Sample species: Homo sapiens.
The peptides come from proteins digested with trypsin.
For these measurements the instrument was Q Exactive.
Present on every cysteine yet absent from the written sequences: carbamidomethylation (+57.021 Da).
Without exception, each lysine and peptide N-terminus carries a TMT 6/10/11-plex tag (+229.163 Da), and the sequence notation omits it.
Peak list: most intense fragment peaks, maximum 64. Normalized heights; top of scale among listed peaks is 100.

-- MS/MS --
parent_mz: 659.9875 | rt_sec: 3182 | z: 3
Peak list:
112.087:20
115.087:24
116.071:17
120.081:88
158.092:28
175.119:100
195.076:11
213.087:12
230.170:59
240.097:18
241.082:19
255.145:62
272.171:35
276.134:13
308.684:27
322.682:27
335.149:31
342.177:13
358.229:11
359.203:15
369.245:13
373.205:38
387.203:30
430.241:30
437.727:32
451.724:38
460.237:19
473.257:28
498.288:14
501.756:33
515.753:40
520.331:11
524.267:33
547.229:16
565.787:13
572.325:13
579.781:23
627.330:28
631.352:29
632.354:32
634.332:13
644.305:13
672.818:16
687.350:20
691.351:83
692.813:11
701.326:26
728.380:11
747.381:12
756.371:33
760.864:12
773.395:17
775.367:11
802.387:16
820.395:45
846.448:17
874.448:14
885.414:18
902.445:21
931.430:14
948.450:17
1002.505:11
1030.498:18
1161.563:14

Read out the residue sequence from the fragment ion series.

The precursor at m/z 659.9875 with charge 3+ has a neutral mass of 1976.941 Da.

y series read C-terminus first; origin at water plus a proton (19.018):
y1 175.119: +156.101 = R
y2 272.171: +97.052 = P
y3 359.203: +87.032 = S
y4 430.241: +71.038 = A
y6 634.332: +204.091 = a gap that fits F + G (order open)
y7 691.351: +57.019 = G
y8 820.395: +129.044 = E
y9 948.450: +128.055 = Q
Beyond the last y ion, up to the whole peptide (MH+): 1029.50 = a stretch of undetermined residues

b series, reading in from the N-terminus, initial value a proton (1.007):
b? 773.395: +772.388 = a stretch of undetermined residues
b? 902.445: +129.050 = E
b? 1030.498: +128.053 = Q

Partial sequence: [772.388]EQQEG[204.091]ASPR.

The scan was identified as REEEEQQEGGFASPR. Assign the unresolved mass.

772.388 = [TMT6plex]-REEE (calculated 772.392)
204.091 = GF (calculated 204.090)
Total: 1976.939 Da calculated, 1976.941 Da from the precursor.

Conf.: firm
Explained peaks:
imm(R-NH3): 112.087
imm(F): 120.081
y1-NH3: 158.092
y1: 175.119
intact tag: 230.170
y2-NH3: 255.145
y2: 272.171
internal GFA: 276.134
b3^2+: 322.682
y3-NH3: 342.177
y3: 359.203
b4^2+: 387.203
y4: 430.241
b5^2+: 451.724
b2-NH3: 498.288
b6^2+: 515.753
b7^2+: 579.781
b3-NH3: 627.330
y6: 634.332
b8^2+: 644.305
b9^2+: 672.818
y7: 691.351
b10-NH3^2+: 692.813
b10^2+: 701.326
b4-NH3: 756.371
b4: 773.395
y8-H2O: 802.387
y8: 820.395
a5: 874.448
b5-NH3: 885.414
b5: 902.445
y9-NH3: 931.430
y9: 948.450
a6: 1002.505
b6: 1030.498